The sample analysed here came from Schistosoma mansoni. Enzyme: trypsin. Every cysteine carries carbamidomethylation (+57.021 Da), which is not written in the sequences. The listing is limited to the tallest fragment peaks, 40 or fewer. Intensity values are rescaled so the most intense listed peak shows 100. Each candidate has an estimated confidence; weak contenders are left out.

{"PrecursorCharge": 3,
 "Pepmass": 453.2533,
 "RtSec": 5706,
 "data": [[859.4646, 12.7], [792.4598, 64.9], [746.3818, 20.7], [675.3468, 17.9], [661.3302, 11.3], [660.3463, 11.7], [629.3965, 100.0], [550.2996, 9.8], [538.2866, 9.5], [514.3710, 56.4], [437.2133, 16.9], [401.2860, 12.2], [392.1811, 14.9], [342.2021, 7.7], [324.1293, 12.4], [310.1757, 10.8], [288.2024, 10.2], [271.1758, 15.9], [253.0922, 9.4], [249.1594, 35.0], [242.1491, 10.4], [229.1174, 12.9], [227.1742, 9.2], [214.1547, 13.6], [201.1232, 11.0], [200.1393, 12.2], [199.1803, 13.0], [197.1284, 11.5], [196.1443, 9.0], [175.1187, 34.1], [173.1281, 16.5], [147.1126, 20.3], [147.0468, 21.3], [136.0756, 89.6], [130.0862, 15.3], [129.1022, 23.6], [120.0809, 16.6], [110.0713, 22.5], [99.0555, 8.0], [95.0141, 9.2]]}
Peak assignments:
  147.1126 y1 +K
  310.1757 y2 +Y
  538.2866 y4 +DL
  675.3468 y5 +H
  746.3818 y6 +A
  859.4646 y7 +L
  129.1022 y1-H2O
  130.0862 y1-NH3
  324.1293 internal AHD
  392.1811 internal DLY
  437.2133 internal LAHD
  110.0713 imm(H)
  136.0756 imm(Y)
Proposed sequence: GSIQILAHDLYK
Reliability: 99%
Alternatives: none close
Mods: none
Calculated monoisotopic mass: 1356.7402 Da
Backbone bonds with an ion: 6 of 11
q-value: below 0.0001
Residues the ladder does not order: G1-I5, D9-L10